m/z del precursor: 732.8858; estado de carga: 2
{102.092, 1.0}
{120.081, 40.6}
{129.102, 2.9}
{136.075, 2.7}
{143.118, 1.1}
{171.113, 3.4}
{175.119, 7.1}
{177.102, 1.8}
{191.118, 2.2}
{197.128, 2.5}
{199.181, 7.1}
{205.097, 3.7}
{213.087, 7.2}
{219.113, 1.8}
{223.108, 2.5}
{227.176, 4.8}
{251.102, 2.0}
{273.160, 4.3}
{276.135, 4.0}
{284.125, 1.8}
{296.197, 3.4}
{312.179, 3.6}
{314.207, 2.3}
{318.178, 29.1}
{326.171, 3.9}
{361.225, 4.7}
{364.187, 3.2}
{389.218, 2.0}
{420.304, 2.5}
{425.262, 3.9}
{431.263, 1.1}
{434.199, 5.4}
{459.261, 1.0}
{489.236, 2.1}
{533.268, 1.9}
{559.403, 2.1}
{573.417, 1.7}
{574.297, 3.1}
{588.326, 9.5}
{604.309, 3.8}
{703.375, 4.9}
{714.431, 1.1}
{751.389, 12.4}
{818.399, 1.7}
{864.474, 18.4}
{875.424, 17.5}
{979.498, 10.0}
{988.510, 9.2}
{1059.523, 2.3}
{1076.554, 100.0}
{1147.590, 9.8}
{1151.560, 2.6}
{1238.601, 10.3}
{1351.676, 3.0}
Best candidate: LGFAPDLYYLHR
Confidence: firm, 99%
Modifications: none; Theoretical neutral mass: 1463.7561 Da; Intensity explained: 74%; Observed mass: 1463.757 Da; Stretches of unproven order: none
Fragment annotation: 175.12 = y1; 312.18 = y2; 425.26 = y3; 588.33 = y4; 751.39 = y5; 864.47 = y6; 979.50 = y7; 1076.55 = y8; 1147.59 = y9; 574.30 = y9^2; 1351.68 = y11; 171.11 = b2; 318.18 = b3; 389.22 = b4; 1059.52 = y8-NH3; 143.12 = a2; 361.23 = a4; 177.10 = int. GF-CO; 191.12 = int. FA-CO; 205.10 = int. GF; 213.09 = int. PD; 219.11 = int. FA; 276.14 = int. GFA; 284.13 = int. APD; 326.17 = int. PDL; 489.24 = int. PDLY; 120.08 = imm(F); 136.08 = imm(Y)

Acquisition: The sample was taken from Verticillium dahliae JR2. Experimental condition: strain: JR2; material: mycelium; medium: potato dextrose medium; time: 72 h growth; extract: GFP-Trap affinity pull-down. The sample was digested using trypsin. MS instrument: Q Exactive HF. These are deconvoluted peaks, so an ion of higher charge, the precursor included, can appear at its 1+ m/z.